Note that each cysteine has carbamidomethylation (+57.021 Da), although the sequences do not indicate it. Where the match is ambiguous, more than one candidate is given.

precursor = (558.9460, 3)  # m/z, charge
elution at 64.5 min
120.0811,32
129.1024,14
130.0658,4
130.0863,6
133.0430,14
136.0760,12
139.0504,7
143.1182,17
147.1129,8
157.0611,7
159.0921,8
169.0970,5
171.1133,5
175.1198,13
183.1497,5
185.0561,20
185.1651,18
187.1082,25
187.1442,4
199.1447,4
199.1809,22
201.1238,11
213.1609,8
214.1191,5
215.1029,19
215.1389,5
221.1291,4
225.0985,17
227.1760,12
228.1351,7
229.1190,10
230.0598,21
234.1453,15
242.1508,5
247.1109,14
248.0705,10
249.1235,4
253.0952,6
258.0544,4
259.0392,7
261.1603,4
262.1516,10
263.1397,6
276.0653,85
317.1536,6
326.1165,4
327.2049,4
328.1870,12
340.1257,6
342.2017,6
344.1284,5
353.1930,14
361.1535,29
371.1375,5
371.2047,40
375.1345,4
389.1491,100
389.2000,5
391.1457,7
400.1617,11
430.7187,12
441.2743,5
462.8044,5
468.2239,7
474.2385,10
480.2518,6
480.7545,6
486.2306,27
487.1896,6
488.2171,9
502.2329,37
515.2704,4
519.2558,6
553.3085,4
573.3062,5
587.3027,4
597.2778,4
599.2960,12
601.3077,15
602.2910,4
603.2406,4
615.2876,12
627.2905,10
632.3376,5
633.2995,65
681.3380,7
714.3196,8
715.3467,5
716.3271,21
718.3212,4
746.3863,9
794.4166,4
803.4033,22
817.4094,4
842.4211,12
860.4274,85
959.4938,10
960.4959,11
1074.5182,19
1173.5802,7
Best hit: CDIIVDVGGIFDHSK (0.99)
Modified residues: only the fixed ones; Monoisotopic mass: 1673.8083 Da; Cleavages seen: 13 of 14; Neutral mass: 1673.816 Da; Order taken from the database: C1-D2
Matched peaks: 389.1491 = b3; 860.4274 = y8; 276.0653 = b2; 633.2995 = y5; 371.2047 = y3; 502.2329 = b4; 120.0811 = imm F; 361.1535 = a3; 486.2306 = y4; 187.1082 = int. VD-CO; 199.1809 = int. II-CO; 803.4033 = y7; 716.3271 = b6; 215.1029 = int. VD; 1074.5182 = y10; 185.1651 = int. IV-CO; 225.0985 = int. HS; 143.1182 = int. GI-CO; 601.3077 = b5; 234.1453 = y2; 133.0430 = a1; 129.1024 = y1-H2O; 353.1930 = y3-H2O; 328.1870 = int. IVD; 227.1760 = int. II; 615.2876 = y5-H2O; 842.4211 = y8-H2O; 430.7187 = y8++; 201.1238 = int. DI-CO; 960.4959 = y9 M+1; 400.1617 = int. FDH; 959.4938 = y9; 248.0705 = a2; 229.1190 = int. DI; 474.2385 = a4; 746.3863 = y6; 213.1609 = int. IV; 147.1129 = y1; 228.1351 = int. GGI; 468.2239 = y4-H2O; 1173.5802 = y11; 342.2017 = int. DII; 317.1536 = y5++; 340.1257 = int. DHS; 130.0863 = y1-NH3; 480.7545 = y9++ M+1; 480.2518 = y9++; 253.0952 = int. DH; 441.2743 = int. DIIV; 214.1191 = int. VGG; 171.1133 = int. GI; 573.3062 = a5; 371.1375 = b3-H2O; 587.3027 = y11++; 327.2049 = int. VGGI; 258.0544 = b2-H2O; 261.1603 = int. IF

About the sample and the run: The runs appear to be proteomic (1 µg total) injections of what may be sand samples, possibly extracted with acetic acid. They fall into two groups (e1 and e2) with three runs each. The digest was prepared with trypsin. How were the ions fragmented? By HCD.